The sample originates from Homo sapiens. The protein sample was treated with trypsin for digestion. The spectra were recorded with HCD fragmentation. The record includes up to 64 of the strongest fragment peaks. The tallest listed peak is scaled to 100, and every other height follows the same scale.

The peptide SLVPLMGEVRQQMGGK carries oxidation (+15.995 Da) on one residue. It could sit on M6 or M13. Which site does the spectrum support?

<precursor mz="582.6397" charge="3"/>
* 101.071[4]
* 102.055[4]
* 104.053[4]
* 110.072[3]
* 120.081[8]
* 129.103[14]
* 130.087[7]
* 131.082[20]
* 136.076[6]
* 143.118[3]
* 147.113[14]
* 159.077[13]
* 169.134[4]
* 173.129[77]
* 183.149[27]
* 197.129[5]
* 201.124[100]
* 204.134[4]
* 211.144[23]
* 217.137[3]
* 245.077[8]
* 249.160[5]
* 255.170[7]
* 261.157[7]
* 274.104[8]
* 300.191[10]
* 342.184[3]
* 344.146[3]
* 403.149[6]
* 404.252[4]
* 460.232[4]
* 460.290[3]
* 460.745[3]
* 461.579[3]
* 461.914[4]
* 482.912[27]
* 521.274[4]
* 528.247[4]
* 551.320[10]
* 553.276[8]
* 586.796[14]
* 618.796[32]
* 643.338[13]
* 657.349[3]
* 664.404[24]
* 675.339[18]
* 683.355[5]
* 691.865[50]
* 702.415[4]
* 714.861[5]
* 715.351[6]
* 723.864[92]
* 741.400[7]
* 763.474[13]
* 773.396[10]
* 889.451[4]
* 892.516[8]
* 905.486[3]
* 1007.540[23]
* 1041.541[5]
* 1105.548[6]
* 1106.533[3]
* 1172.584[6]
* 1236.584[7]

M13 bears the modification, and the peptide is SLVPLMGEVRQQM(ox)GGK. Looking at y10 2+ at 553.276 and y10 at 1105.548, the match is with M13, not with M6.

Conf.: 0.99
Peak annotations:
y1 147.113
y2 204.134
y3 261.157
y3 2+ 131.082
y10 1105.548
y10 2+ 553.276
y11 1236.584
y11 2+ 618.796
y12 2+ 675.339
y13 2+ 723.864
y13 3+ 482.912
y14 2+ 773.396
b2 201.124
b3 300.191
y1-H2O 129.103
y1-NH3 130.087
y10-CH4SO 1041.541
y10-CH4SO 2+ 521.274
y11-CH4SO 1172.584
y11-CH4SO 2+ 586.796
y12-CH4SO 2+ 643.338
y13-CH4SO 2+ 691.865
y13-H2O 2+ 714.861
y13-NH3 2+ 715.351
y14-CH4SO 2+ 741.400
a2 173.129
internal VP-CO 169.134
internal PL-CO 183.149
internal VP 197.129
internal PL 211.144
internal PLM 342.184
internal PLMGE 528.247
Imm-Q 101.071
Imm-E 102.055
Imm-M 104.053